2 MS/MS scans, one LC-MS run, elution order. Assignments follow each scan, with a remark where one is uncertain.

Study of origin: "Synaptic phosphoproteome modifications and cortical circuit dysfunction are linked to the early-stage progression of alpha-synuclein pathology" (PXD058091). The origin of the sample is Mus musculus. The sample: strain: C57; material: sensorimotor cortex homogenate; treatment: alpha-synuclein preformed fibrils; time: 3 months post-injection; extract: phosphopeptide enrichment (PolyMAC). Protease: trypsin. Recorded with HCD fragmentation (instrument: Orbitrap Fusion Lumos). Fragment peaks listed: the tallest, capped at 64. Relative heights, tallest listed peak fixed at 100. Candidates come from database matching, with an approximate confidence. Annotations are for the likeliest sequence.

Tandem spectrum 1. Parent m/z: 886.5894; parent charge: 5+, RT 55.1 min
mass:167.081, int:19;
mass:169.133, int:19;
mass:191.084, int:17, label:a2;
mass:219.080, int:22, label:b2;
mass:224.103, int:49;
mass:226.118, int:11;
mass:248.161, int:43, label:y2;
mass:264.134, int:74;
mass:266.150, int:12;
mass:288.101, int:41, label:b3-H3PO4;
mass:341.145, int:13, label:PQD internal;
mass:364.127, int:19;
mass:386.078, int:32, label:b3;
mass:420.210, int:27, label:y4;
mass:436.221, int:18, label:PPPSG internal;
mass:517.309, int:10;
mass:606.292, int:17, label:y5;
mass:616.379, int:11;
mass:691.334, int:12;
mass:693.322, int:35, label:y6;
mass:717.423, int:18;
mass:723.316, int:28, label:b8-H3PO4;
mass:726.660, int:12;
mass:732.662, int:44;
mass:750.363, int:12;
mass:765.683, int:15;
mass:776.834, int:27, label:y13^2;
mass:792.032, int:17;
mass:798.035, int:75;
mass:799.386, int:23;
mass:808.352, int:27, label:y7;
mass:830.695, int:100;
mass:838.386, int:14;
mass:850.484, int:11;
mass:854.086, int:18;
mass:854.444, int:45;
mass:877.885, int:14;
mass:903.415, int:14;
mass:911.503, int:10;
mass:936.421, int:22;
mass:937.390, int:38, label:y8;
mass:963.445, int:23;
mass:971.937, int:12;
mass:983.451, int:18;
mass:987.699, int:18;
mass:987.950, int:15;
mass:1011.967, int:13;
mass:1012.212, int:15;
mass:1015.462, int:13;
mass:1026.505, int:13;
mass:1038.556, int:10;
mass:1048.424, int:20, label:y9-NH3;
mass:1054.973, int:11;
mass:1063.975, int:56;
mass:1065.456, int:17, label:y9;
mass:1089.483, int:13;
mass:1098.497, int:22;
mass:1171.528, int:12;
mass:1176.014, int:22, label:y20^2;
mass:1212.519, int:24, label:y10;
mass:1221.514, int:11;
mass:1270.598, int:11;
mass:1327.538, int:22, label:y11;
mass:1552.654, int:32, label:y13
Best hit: M(+15.99)AS(+79.97)PPPSGPPSAAHTPFHQSPVEEKSEPQDFQEDSWGDTK (0.85); alternatively other (0.15)
Calculated mass: 4427.8954 Da | Order not fixed by the main ion series: M1-A2, P4-S20, P21-E27, P28-Q29, G37-D38, T39-K40

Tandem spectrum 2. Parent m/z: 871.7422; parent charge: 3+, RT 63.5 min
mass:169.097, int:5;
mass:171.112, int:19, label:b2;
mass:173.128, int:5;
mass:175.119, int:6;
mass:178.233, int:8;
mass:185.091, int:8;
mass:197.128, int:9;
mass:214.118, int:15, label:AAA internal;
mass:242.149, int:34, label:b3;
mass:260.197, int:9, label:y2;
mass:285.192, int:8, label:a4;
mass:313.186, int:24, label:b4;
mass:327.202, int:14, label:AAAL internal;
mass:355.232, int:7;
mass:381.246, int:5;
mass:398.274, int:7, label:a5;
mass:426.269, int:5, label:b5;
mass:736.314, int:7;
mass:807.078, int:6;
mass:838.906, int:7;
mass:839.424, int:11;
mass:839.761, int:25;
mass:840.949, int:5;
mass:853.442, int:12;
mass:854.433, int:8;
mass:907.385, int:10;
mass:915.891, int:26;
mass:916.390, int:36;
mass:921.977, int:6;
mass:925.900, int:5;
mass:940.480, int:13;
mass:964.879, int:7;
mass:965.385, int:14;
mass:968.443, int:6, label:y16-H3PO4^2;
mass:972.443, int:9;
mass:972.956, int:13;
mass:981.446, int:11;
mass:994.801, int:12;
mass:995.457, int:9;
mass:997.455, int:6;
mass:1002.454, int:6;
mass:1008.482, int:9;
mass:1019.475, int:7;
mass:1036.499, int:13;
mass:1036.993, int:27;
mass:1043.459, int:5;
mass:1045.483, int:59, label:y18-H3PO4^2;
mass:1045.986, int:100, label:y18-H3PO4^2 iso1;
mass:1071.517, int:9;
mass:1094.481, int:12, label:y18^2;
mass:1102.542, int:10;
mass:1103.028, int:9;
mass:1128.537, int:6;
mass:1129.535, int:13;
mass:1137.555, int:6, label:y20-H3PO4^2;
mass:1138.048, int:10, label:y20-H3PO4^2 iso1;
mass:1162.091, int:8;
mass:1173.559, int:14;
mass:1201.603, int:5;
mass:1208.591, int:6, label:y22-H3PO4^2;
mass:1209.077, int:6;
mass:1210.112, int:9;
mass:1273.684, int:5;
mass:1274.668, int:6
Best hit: VAAALPGMESTQDRS(+79.97)REDMIDIK (0.40); alternatively VAAALPGMES(+79.97)TQDRSREDMIDIK (0.35); alternatively VAAALPGMEST(+79.97)QDRSREDMIDIK (0.15)